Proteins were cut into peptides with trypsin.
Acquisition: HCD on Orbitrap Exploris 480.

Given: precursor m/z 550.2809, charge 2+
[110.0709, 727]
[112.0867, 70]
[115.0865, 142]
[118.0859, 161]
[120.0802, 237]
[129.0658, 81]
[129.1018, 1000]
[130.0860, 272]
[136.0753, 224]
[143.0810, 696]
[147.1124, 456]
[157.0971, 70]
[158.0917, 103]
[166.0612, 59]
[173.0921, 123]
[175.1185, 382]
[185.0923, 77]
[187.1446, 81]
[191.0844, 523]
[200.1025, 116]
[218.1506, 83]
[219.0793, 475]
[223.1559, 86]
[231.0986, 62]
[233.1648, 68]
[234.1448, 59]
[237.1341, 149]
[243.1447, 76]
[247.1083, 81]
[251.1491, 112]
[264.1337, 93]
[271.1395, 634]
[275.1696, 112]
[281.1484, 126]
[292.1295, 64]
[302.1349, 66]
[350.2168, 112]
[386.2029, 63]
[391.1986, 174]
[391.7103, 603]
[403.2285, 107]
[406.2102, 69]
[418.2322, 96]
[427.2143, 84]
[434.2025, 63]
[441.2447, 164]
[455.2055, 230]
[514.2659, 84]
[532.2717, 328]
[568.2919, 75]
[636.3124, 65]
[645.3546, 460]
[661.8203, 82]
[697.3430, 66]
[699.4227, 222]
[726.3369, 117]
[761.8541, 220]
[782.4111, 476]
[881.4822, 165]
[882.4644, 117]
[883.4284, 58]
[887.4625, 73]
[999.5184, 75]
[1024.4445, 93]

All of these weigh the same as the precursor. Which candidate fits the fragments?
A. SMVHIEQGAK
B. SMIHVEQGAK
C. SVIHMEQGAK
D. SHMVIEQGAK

A
Totals of matched b and y ions: 13 for A, 10 for B, 7 for C and 9 for D.

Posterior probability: 99%
Annotation: 147.11 y_1, 218.15 y_2, 275.17 y_3, 403.23 y_4, 532.27 y_5, 645.35 y_6, 782.41 y_7, 391.71 y_7++, 881.48 y_8, 441.24 y_8++, 219.08 b_2, 455.21 b_4, 568.29 b_5, 129.10 y_1-H2O, 130.09 y_1-NH3, 386.20 y_4-NH3, 514.27 y_5-H2O, 191.08 a_2, 427.21 a_4, 129.07 internal GA, 223.16 internal HI-CO, 237.13 internal VH, 251.15 internal HI, 350.22 internal VHI, 110.07 imm(H)